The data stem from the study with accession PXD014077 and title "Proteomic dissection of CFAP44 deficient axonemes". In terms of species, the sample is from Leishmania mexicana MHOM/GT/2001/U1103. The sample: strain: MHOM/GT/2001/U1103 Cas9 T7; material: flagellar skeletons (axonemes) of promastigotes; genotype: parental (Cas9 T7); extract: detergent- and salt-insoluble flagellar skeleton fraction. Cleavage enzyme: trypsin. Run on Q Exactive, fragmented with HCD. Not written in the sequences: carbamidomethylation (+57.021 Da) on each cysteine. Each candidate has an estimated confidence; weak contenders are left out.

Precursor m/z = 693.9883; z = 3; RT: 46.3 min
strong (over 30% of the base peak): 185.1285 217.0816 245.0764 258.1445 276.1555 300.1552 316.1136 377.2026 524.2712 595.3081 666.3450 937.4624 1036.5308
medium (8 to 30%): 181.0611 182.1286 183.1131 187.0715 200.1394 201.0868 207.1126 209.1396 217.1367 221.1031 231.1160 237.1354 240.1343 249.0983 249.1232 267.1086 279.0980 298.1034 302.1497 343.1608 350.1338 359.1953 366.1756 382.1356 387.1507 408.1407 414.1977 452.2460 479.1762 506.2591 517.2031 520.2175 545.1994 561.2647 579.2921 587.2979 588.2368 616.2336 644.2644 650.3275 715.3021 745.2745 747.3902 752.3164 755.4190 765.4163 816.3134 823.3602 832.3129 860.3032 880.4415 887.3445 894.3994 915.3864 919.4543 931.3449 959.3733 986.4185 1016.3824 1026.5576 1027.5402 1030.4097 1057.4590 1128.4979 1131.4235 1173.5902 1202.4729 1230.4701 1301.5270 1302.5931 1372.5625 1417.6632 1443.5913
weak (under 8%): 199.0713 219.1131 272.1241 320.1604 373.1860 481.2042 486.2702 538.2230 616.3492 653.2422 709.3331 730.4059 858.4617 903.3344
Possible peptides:
* LADEAYDEHVGDVAAFTEK	confident, 99%
Elemental formula: C91H134N22O34 | Precursor mass error: -0.1 ppm | Protein: EF-hand domain-containing protein (LMXM_36_2400, E9AT17) | Protein's organism: Leishmania mexicana | Order taken from the database: L1-A2, E4-Y6, D7-E8, E18-K19
Peaks accounted for:
mz,ion
185.1285,b2
258.1445,y2-H2O
272.1241,int. VGD
276.1555,y2
298.1034,int. ADE-H2O
300.1552,b3
302.1497,int. AFT-H2O
316.1136,int. ADE
320.1604,int. AFT
343.1608,int. GDVA
350.1338,int. AYD
359.1953,y3-H2O
366.1756,int. EHV
377.2026,y3
382.1356,int. DEH
387.1507,int. ADEA
408.1407,int. YDE
479.1762,int. DEAY
481.2042,int. DEHV
506.2591,y4-H2O
524.2712,y4
545.1994,int. YDEH
587.2979,y11 2+
595.3081,y5
666.3450,y6
709.3331,y13 2+
765.4163,y7
880.4415,y8
919.4543,y9-H2O
937.4624,y9
1036.5308,y10
1173.5902,y11
1417.6632,y13